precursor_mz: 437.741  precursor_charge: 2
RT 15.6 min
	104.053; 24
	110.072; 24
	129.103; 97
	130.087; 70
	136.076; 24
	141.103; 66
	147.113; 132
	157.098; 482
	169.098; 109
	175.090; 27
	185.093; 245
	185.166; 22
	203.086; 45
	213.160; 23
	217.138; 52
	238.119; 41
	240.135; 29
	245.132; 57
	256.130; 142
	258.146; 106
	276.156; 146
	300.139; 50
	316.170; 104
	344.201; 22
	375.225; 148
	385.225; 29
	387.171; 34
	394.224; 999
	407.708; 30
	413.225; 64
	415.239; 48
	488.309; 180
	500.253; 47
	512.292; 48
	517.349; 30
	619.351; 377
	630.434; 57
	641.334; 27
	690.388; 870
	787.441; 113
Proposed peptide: SPAMLVEK [99%]
Modifications: none | Formula: C38H67N9O12S | Monoisotopic mass: 873.4630 Da | Share of listed intensity explained: 96% | Bond coverage: 7 of 7 | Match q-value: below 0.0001 | Source protein: UPF0033 domain-containing protein (MMP1634, Q6LWS2) | Location: 27-34 | Order taken from the database: none
Assigned peaks:
	104.053; 24 M immonium
	110.072; 24 none
	129.103; 97 y1-H2O
	130.087; 70 y1-NH3
	136.076; 24 none
	141.103; 66 internal PA-CO
	147.113; 132 y1
	157.098; 482 a2
	169.098; 109 internal PA
	175.090; 27 internal AM-CO
	185.093; 245 b2
	185.166; 22 internal LV-CO
	203.086; 45 internal AM
	213.160; 23 internal LV
	217.138; 52 internal ML-CO
	238.119; 41 b3-H2O
	240.135; 29 none
	245.132; 57 internal ML
	256.130; 142 b3
	258.146; 106 y2-H2O
	276.156; 146 y2
	300.139; 50 internal PAM
	316.170; 104 internal AML
	344.201; 22 internal MLV
	375.225; 148 y3
	385.225; 29 none
	387.171; 34 b4
	394.224; 999 y7 2+
	407.708; 30 none
	413.225; 64 internal PAML
	415.239; 48 internal AMLV
	488.309; 180 y4
	500.253; 47 b5
	512.292; 48 internal PAMLV
	517.349; 30 none
	619.351; 377 y5
	630.434; 57 none
	641.334; 27 internal PAMLVE
	690.388; 870 y6
	787.441; 113 y7

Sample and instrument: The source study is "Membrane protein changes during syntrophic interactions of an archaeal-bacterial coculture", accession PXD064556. Species in the dataset: Nitratidesulfovibrio vulgaris str. Hildenborough and Methanococcus maripaludis S2. Stationary-phase cells pelleted, washed, sonicated in Tris; 100 µg protein reduced, alkylated and trypsin-digested by protein aggregation capture; peptides analysed by EASY nanoLC1000 with Orbitrap Exploris 480 MS/MS, label-free. The digest was prepared with trypsin. The instrument was Orbitrap Exploris 480, and the fragmentation method was HCD.